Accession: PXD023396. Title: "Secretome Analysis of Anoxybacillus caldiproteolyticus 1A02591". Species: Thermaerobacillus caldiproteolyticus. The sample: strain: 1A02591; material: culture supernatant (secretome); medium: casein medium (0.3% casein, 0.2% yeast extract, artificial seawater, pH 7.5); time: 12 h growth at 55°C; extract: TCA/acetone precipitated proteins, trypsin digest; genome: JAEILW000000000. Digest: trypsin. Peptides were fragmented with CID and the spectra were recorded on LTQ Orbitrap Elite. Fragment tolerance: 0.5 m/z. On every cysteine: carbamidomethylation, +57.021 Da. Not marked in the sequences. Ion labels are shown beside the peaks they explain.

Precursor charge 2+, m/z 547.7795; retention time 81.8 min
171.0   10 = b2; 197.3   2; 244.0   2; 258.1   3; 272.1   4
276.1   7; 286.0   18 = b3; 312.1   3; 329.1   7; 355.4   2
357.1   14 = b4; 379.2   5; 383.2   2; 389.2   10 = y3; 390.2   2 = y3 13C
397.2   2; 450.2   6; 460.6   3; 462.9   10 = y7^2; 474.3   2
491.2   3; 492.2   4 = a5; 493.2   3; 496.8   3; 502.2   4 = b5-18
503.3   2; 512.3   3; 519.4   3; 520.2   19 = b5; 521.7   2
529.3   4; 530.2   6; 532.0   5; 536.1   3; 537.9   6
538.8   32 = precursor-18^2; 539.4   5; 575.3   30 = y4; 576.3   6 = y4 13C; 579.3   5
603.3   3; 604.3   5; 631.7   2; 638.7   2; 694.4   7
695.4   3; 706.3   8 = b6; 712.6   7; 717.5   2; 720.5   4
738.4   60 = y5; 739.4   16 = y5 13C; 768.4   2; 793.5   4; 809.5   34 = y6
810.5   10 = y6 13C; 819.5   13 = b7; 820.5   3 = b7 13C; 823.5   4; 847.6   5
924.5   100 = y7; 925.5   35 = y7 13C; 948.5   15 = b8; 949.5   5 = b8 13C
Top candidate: GLDAYWIEK, firm, 99%
Mods: none; Molecular formula: C52H75N11O15; Calculated mass: 1093.5444 Da; Error: +0.0 ppm; Cleavages seen: 7 of 8; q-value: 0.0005; Protein: Cytochrome c oxidase subunit 1 (HNR31_000892, A0A7V9Z4W2); Species: Thermaerobacillus caldiproteolyticus; Observed mass: 1093.544 Da; Residues whose order the peaks leave open: G1-L2